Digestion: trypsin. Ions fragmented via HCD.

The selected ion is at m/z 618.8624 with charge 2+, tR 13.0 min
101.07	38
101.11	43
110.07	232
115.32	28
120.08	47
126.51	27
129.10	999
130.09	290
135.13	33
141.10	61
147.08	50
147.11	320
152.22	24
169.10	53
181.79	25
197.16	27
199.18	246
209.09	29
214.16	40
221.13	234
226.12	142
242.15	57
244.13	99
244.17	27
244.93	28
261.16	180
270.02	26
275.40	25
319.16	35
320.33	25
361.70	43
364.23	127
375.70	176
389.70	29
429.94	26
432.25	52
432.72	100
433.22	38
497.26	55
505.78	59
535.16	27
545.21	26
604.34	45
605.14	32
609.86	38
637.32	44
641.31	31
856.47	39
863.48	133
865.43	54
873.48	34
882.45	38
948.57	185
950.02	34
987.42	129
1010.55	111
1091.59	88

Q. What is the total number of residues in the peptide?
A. Length: 11 residues.

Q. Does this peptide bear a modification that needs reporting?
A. No, none to report.

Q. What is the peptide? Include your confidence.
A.
1. LIHARGTNLNK (prob. 99%)

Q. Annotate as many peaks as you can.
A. y1-18 = 129.10, y1 = 147.11, y1-17 = 130.09, a2 = 199.18, Imm-H = 110.07, y2 = 261.16, b8 = 863.48, b3 = 364.23, y9 = 1010.55, y2-17 = 244.13, y9(2+) = 505.78, y9-17(2+) = 497.26, b8(2+) = 432.25, Imm-K = 101.11, y8-17 = 856.47, parent-18(2+) = 609.86, y8 = 873.48